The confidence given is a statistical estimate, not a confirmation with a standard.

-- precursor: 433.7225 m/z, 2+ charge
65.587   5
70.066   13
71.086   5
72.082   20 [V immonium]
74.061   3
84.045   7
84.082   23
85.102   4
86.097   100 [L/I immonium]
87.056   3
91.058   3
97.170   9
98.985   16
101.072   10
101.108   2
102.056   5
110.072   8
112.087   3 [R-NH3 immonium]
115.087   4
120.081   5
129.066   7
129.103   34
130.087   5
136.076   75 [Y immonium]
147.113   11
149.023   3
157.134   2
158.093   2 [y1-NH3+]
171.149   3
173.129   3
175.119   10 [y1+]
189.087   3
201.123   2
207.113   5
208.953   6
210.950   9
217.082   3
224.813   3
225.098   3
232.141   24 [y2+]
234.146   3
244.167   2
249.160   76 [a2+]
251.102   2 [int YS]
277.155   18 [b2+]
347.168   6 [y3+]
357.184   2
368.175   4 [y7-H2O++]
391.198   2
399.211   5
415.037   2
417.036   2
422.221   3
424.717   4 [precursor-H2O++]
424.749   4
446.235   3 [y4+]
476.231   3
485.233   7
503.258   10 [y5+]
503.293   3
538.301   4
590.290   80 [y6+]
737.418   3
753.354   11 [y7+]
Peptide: LYSGVDGR
P(correct): 0.99
Modified residues: none | Chemical formula: C37H59N11O13 | Precursor mass error: +1.2 ppm | Intensity explained: 63% | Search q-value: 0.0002 | Species: Drosophila melanogaster

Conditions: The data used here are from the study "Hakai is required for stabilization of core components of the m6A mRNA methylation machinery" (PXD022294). Organism: Drosophila melanogaster. Proteins were proteolysed with trypsin. Acquisition: HCD on Q Exactive Plus.